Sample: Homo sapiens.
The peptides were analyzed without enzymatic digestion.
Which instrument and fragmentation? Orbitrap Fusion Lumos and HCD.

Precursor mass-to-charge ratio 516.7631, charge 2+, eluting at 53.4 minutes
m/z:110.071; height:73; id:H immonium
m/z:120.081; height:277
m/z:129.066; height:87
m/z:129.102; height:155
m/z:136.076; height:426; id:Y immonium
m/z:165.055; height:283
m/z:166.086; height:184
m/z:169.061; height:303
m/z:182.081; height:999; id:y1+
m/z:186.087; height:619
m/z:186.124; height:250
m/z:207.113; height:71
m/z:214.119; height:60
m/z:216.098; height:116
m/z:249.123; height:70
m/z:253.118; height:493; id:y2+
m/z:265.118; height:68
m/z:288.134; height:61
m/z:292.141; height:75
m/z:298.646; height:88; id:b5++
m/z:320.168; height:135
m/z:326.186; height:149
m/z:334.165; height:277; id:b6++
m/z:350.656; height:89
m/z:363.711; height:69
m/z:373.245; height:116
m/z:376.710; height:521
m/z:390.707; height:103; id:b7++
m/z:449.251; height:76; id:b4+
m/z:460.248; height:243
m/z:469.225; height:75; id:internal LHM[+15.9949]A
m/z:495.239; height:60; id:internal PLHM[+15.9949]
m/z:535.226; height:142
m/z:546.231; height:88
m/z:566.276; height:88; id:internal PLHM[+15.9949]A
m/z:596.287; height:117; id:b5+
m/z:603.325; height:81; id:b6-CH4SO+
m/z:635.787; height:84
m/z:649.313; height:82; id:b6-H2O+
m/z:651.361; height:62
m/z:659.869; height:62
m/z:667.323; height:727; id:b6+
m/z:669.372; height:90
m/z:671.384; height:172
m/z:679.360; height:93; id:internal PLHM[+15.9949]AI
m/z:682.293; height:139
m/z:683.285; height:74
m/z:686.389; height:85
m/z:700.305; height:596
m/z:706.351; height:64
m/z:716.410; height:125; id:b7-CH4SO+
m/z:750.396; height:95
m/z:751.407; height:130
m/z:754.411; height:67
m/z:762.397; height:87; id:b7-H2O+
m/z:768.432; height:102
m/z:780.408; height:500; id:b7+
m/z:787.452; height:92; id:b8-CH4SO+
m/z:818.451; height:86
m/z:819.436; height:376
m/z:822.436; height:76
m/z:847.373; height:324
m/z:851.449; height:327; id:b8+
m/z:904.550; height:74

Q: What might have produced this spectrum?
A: TPLHM[+15.9949]AIAY [99%]

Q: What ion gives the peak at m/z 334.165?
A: Assignment for m/z 334.165: b6++, i.e. the first 6 residues (TPLHMA), charge 2+.